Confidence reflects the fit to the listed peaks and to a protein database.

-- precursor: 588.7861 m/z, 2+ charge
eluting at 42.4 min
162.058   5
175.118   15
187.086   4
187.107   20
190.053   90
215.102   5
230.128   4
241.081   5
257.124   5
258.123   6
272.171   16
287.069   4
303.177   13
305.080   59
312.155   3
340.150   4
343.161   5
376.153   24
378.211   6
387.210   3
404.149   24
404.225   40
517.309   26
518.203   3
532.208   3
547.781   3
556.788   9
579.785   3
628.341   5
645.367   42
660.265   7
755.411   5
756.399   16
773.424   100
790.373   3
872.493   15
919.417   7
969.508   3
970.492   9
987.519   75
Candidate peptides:
  (ac)-M(ox)DVQQLTQR [high, 99%]
Calculated mass: 1175.5605 Da | Precursor error: -2.4 ppm | Matched intensity: 93% | Backbone bonds with an ion: 8 of 8 | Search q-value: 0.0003 | Precursor neutral mass: 1175.558 Da | Order not shown by the fragments: none
Explained peaks:
162.058   5 = a_1+
175.118   15 = y_1+
187.086   4 = ?
187.107   20 = internal DV-CO
190.053   90 = b_1+
215.102   5 = internal DV
230.128   4 = ?
241.081   5 = b_2-CH4SO+
257.124   5 = internal QQ
258.123   6 = ?
272.171   16 = ?
287.069   4 = b_2-H2O+
303.177   13 = y_2+
305.080   59 = b_2+
312.155   3 = ?
340.150   4 = b_3-CH4SO+
343.161   5 = internal DVQ
376.153   24 = a_3+
378.211   6 = y_6-H2O++
387.210   3 = ?
404.149   24 = b_3+
404.225   40 = y_3+
517.309   26 = y_4+
518.203   3 = ?
532.208   3 = b_4+
547.781   3 = ?
556.788   9 = p-CH4SO++
579.785   3 = p-H2O++
628.341   5 = y_5-NH3+
645.367   42 = y_5+
660.265   7 = b_5+
755.411   5 = y_6-H2O+
756.399   16 = y_6-NH3+
773.424   100 = y_6+
790.373   3 = ?
872.493   15 = y_7+
919.417   7 = ?
969.508   3 = y_8-H2O+
970.492   9 = y_8-NH3+
987.519   75 = y_8+

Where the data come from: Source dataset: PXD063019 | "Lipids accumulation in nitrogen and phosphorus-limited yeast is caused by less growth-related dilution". The study covers Yarrowia lipolytica and Rhodotorula toruloides. Sample details: strain: IFO0880; material: cells; method: label-free data-dependent acquisition, Orbitrap Fusion Lumos. The protease used was trypsin. Fragmentation by HCD.